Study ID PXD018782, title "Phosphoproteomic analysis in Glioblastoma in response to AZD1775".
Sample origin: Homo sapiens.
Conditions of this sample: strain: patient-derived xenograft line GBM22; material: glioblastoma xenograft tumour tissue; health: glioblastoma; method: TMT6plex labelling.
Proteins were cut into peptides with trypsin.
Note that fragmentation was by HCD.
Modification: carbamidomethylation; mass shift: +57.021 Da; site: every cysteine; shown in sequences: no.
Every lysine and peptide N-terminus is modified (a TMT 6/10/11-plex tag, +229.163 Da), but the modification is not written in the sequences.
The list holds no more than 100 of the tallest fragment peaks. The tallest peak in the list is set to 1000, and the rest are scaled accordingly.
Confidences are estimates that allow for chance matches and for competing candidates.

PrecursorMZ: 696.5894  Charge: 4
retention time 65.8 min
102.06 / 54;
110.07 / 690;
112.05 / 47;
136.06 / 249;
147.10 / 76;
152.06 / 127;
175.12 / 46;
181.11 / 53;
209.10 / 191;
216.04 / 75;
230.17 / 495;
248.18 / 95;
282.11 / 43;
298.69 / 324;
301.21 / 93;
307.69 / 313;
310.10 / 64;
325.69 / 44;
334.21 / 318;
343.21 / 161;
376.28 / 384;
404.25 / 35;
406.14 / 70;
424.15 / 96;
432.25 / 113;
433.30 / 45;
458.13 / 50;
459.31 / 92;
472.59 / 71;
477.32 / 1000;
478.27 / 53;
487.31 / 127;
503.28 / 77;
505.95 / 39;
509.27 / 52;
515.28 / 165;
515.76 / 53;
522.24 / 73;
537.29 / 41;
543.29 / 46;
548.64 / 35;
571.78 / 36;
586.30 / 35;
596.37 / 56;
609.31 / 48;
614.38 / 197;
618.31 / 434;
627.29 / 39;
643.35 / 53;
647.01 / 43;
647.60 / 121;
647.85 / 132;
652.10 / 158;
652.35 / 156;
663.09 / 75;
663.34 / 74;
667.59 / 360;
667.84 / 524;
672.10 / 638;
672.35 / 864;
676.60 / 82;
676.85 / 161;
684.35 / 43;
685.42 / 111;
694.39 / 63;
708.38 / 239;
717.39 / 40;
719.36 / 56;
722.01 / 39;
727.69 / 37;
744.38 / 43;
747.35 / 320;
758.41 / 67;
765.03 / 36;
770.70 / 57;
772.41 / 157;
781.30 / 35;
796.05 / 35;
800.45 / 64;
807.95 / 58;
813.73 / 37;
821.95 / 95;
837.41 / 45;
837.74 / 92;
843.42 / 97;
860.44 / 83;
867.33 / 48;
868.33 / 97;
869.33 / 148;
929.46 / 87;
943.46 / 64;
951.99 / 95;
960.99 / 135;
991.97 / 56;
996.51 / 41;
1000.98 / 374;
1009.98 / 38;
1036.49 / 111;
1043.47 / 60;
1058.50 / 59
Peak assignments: y(1) +K 376.28, y(2) +T 477.32, y(3) +H 614.38, y(3)^2 307.69, y(4) +A 685.42, y(4)^2 343.21, y(5) +D 800.45, y(6) +Y[+79.9663] 1043.47, y(6)^2 522.24, y(7)^2 +V 571.78, y(9)^3 +KQ 543.29, y(10)^3 +E 586.30, b(1) +A 301.21, b(2) +M 432.25, b(3) +A 503.28, b(4) +D 618.31, b(5) +E 747.35, b(6) +L 860.44, y(2)-18 459.31, y(3)-18 596.37, y(3)-18^2 298.69, y(4)-18^2 334.21, y(8)-17^2 627.29, b(7)-98 929.46, b(8)-98 1058.50, b(9)-98^2 708.38, b(10)-98^2 772.41, b(11)-98^2 821.95, b(12)-98^2 943.46, b(13)-98^2 1000.98, b(14)-98^2 1036.49, a(2) 404.25, a(5) 719.36, parent-98^4 672.10, internal AH-28 181.11, internal AH 209.10, internal VY[+79.9663]D 458.13, internal EK 487.31, imm(E) 102.06, imm(H) 110.07, imm(Y(ph)) 216.04, whole tag 230.17, parent-98^4 13C 672.35
Peptide call: AMADELS[+79.9663]EKQVY[+79.9663]DAHTK - 99%
Calculated monoisotopic mass: 2782.3258 Da | Intensity explained: 64% | Backbone bonds with an ion: 15 of 16 | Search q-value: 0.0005 | Protein match: Caveolin-1 (CAV1, Q03135) | Residues: 31-47 | Residues the ladder does not order: K9-Q10